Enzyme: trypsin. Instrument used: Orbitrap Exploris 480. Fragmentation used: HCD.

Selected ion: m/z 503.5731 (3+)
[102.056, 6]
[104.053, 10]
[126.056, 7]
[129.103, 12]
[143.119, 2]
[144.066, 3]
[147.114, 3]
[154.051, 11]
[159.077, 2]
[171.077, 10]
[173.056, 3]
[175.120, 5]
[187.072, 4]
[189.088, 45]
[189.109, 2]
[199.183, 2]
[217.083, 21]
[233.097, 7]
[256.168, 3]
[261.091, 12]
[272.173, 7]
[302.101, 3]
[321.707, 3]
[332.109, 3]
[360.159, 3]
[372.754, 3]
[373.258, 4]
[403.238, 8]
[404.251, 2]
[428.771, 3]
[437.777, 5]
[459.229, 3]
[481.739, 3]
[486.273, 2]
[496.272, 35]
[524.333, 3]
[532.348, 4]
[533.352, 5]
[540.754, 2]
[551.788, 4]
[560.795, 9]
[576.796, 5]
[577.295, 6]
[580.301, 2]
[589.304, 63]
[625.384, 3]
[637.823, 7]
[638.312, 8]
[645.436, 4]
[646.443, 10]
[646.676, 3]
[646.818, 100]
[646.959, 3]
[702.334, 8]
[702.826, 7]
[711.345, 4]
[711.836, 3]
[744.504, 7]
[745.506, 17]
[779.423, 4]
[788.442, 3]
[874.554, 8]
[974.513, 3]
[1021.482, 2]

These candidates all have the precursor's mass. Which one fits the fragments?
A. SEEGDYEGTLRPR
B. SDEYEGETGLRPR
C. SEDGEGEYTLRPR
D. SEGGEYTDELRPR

Option C, SEDGEGEYTLRPR. Ion types: b and y; matched: 7 for A, 5 for B, 11 for C and 5 for D.

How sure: confident
Annotated peaks:
102.06,imm. E
159.08,internal-GE-CO
173.06,internal-DG
175.12,y1
187.07,internal-GE
189.09,a2
217.08,b2
272.17,y2
302.10,internal-EDG
321.71,y5++
332.11,b3
403.24,y6++
496.27,y8++
524.33,y4-NH3
551.79,y9-H2O++
560.80,y9++
580.30,y10-H2O++
589.30,y10++
625.38,y5-NH3
646.82,y11++
702.33,y12-H2O++
702.83,y12-NH3++
711.35,y12++
788.44,y6-NH3
974.51,y8-NH3
Another precursor seems to contribute: MEVLKVSAK, charge 2, m/z 502.80; its peaks: y1 147.11, b2 261.09, b3 360.16, y4 404.25, y5 532.35, y6 645.44, y7 744.50